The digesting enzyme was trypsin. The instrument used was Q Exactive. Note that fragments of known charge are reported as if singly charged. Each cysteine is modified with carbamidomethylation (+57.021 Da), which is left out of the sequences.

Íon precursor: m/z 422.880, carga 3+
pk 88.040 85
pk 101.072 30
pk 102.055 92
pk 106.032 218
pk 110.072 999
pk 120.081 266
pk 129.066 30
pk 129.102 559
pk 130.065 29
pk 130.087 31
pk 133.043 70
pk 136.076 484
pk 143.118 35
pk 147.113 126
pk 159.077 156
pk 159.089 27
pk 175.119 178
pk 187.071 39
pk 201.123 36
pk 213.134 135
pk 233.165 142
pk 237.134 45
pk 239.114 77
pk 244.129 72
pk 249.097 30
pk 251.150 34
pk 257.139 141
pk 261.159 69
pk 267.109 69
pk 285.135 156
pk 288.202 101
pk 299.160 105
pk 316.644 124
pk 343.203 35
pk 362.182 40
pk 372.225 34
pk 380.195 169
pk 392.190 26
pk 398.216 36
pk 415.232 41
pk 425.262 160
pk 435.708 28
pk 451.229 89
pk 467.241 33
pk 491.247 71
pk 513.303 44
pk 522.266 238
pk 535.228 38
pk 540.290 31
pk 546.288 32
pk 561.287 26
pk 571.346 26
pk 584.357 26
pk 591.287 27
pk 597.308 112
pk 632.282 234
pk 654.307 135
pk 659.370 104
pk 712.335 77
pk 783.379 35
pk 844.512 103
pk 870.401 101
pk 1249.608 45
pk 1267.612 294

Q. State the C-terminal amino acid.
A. Lysine [K].

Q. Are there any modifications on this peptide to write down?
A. Modifications to report: none.

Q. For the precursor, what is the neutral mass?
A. From (m/z − 1.00728) × 3 we get 1265.618 Da.

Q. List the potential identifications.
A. HVDVAIPCNNK
Assignment confidence: 99%

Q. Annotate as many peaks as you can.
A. imm H 110.072 | y1-H2O 129.102 | b5 522.266 | y5 632.282 | y1 147.113 | y5 2+ 316.644 | b4 451.229 | imm D 88.040 | y2-NH3 244.129 | imm C(cam) 133.043 | b2 237.134 | y4 535.228 | y1-NH3 130.087

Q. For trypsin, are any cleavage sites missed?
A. There are none.

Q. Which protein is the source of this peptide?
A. Small ribosomal subunit protein uS2 (v1g198553, A7RKS5), residues 156 to 166.

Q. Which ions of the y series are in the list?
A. y1, y4 and y5.